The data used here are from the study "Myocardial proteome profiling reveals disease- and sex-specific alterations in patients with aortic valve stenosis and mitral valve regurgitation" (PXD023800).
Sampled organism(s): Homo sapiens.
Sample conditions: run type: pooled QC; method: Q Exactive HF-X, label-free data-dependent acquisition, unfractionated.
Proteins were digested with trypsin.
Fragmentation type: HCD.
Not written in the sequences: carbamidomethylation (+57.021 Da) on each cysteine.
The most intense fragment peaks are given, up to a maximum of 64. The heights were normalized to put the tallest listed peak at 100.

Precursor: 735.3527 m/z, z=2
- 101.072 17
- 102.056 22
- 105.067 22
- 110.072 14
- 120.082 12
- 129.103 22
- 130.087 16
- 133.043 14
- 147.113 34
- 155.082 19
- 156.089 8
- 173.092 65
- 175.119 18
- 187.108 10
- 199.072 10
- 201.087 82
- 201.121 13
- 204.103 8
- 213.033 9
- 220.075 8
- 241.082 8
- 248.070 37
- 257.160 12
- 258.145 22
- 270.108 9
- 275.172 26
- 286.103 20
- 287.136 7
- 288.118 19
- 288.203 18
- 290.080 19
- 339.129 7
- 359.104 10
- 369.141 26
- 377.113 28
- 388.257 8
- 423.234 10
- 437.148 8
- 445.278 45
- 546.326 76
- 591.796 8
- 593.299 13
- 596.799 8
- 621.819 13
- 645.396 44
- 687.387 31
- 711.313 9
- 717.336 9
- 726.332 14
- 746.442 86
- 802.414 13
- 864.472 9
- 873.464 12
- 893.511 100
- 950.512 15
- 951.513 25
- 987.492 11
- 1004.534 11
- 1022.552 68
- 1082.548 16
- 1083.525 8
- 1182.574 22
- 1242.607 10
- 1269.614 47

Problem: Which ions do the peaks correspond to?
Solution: y8+ 893.511; y7+ 746.442; b2+ 201.087; y5+ 546.326; y9+ 1022.552; a2+ 173.092; y11+ 1269.614; y4+ 445.278; y6+ 645.396; internal-SC 248.070; y1+ 147.113; internal-ESC 377.113; y2+ 275.172; y1-H2O+ 129.103; y10+ 1182.574; y2-NH3+ 258.145; immonium E 102.056; internal-CE 290.080; b3+ 288.118; immonium Q 101.072; y1-NH3+ 130.087; immonium C(cam) 133.043; immonium F 120.082; y2-H2O+ 257.160; y9-H2O+ 1004.534; internal-ESC-H2O 359.104; b3-H2O+ 270.108; y10++ 591.796; internal-CEF 437.148; internal-SC-CO 220.075; y3+ 388.257

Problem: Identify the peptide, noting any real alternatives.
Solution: AESCEFTVTGLQK - 99%